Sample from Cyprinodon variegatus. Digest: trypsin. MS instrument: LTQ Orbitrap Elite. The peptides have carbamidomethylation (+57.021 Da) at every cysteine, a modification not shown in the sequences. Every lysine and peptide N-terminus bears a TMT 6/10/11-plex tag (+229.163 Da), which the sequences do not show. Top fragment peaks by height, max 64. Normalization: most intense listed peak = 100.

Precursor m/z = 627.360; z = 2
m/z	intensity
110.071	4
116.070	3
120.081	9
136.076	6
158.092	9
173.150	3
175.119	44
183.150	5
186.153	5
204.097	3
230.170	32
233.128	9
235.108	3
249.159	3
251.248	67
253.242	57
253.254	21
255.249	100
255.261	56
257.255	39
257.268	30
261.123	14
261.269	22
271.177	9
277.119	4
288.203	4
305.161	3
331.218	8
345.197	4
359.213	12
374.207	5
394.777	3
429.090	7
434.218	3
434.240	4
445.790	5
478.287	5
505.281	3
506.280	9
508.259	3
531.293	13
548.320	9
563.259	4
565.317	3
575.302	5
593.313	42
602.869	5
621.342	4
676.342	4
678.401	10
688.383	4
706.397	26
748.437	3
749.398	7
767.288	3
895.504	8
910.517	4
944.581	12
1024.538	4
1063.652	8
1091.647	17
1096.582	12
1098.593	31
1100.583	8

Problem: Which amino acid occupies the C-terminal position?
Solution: It is arginine (R).

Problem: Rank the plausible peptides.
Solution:
* EFSLPYLR (99%)

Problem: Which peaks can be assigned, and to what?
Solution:
F immonium	120.081
Y immonium	136.076
y1-NH3	158.092
y1	175.119
intact tag	230.170
y2-NH3	271.177
y2	288.203
a1	331.218
b1	359.213
int(LPY)	374.207
y3-NH3	434.240
a2	478.287
b2	506.280
y4-NH3	531.293
y4	548.320
a3	565.317
b3-H2O	575.302
b3	593.313
a4	678.401
b4-H2O	688.383
b4	706.397
y6	748.437
y7	895.504

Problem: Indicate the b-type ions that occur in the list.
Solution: b1, b2, b3 and b4.

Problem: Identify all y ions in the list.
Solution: y1, y2, y4, y6 and y7.

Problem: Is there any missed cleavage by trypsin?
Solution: No missed sites.

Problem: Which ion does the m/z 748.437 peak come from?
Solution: m/z 748.437 is assigned as y6, that is, the last 6 residues (SLPYLR), charge 1+.